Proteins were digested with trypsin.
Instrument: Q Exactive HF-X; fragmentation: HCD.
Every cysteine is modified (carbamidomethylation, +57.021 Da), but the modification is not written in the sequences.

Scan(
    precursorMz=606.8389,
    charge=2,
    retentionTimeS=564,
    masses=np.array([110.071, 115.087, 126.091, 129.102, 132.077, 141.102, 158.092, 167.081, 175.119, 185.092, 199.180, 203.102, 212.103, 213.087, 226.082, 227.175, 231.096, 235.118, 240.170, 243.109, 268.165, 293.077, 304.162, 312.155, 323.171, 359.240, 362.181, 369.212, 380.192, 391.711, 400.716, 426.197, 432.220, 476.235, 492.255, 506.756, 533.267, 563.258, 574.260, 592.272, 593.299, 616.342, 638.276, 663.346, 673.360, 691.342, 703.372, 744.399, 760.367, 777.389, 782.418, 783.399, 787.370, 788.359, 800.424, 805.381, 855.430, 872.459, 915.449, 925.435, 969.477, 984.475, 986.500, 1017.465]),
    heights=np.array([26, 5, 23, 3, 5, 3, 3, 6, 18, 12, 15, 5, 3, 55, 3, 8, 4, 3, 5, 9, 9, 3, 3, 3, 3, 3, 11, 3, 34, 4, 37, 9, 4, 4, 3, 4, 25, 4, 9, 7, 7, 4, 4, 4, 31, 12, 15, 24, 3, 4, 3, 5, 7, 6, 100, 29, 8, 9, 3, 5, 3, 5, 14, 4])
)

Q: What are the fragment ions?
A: 175.119 [y1]; 359.240 [y3]; 616.342 [y6]; 673.360 [y7]; 744.399 [y8]; 872.459 [y9]; 986.500 [y10]; 227.175 [b2]; 158.092 [y1-17]; 855.430 [y9-17]; 969.477 [y10-17]; 199.180 [a2]

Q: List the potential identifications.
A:
1) ILNQAGGAEIAR (confidence 0.99)

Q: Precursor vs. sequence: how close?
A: Theory gives m/z 606.8384; the error is then +0.8 ppm.